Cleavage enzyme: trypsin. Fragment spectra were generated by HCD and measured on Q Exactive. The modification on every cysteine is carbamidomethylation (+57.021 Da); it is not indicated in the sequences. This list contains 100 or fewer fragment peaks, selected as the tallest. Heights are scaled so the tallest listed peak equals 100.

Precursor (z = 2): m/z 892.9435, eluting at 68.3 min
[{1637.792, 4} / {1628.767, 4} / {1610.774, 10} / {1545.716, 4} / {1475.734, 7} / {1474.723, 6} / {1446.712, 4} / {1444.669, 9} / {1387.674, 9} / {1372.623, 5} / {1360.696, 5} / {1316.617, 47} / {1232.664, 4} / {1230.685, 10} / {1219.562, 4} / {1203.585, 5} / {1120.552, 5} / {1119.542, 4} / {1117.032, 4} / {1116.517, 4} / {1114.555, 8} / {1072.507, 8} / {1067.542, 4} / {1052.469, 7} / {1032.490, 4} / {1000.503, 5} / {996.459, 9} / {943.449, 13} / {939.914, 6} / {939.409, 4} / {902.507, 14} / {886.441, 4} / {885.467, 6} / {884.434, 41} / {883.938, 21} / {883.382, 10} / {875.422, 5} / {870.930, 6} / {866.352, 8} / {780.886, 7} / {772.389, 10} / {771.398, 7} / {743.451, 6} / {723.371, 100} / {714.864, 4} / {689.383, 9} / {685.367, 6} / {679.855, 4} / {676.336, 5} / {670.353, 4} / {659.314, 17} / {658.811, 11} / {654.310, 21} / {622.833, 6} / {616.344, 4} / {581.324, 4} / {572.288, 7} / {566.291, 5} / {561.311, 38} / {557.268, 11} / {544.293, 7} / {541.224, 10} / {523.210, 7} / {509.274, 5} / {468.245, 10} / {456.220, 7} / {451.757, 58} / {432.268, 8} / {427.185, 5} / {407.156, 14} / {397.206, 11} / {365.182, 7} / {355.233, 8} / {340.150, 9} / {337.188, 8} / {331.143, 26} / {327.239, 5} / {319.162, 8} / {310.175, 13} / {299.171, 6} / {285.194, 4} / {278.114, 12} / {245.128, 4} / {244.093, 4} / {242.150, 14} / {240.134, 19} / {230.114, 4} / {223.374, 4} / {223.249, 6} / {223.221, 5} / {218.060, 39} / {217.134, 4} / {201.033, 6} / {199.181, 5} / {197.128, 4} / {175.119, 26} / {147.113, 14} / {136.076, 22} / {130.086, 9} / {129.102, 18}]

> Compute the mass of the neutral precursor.
By the relation M = (m/z − 1.00728) × 2, M is 1783.872 Da.

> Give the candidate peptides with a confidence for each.
1. [-17.0265]-QLDSNLNDLLDETRR (prob. 0.99)

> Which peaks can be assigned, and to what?
| m/z | ion |
|---|---|
| 175.119 | y1 |
| 432.268 | y3 |
| 561.311 | y4 |
| 676.336 | y5 |
| 902.507 | y7 |
| 451.757 | y7 2+ |
| 509.274 | y8 2+ |
| 566.291 | y9 2+ |
| 622.833 | y10 2+ |
| 679.855 | y11 2+ |
| 723.371 | y12 2+ |
| 780.886 | y13 2+ |
| 340.150 | b3 |
| 427.185 | b4 |
| 541.224 | b5 |
| 654.310 | b6 |
| 883.382 | b8 |
| 996.459 | b9 |
| 1610.774 | b14 |
| 659.314 | y5-NH3 |
| 772.389 | y6-NH3 |
| 1000.503 | y8-NH3 |
| 1114.555 | y9-NH3 |
| 714.864 | y12-NH3 2+ |
| 523.210 | b5-H2O |
| 866.352 | b8-NH3 |
| 197.128 | a2 |
| 883.938 | precursor-H2O 2+ |
| 884.434 | precursor-NH3 2+ |